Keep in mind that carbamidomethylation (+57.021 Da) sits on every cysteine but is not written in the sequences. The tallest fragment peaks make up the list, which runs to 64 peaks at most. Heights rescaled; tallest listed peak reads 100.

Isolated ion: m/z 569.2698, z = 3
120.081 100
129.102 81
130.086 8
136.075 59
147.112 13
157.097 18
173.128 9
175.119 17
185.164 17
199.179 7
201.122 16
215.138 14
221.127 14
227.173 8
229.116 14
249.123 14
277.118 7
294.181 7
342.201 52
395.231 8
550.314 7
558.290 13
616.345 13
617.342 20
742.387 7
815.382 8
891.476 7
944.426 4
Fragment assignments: 147.112 [y1], 294.181 [y2], 395.231 [y3], 558.290 [y4], 815.382 [y6], 944.426 [y7], 342.201 [b3], 129.102 [y1-H2O], 130.086 [y1-NH3], 185.164 [a2], 201.122 [int(VE-CO)], 221.127 [int(TF-CO)], 229.116 [int(VE)], 249.123 [int(TF)], 277.118 [int(FE)], 120.081 [Imm-F], 136.075 [Imm-Y]
Putative peptide: LVEDGTFEEQYTFK
How sure: 99%
Other contenders: none close
Monoisotopic mass: 1704.7883 Da
Error: -0.4 ppm
Source protein: Uncharacterized protein (PP_5467, A0A140FW16)
Location: 369-382
Species: Pseudomonas putida
Precursor neutral mass: 1704.788 Da
Residues the ladder does not order: L1-E3, D4-F7, E9-Q10

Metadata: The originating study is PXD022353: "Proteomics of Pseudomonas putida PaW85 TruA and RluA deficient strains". Taxonomy: Pseudomonas putida KT2440. Sample details: strain: PaW85 (KT2440 isogenic); material: whole cells; genotype: rluA deletion; medium: M9 glucose + casamino acids; time: mid-log phase. Digestion of the proteins employed trypsin. Instrument = LTQ Orbitrap XL.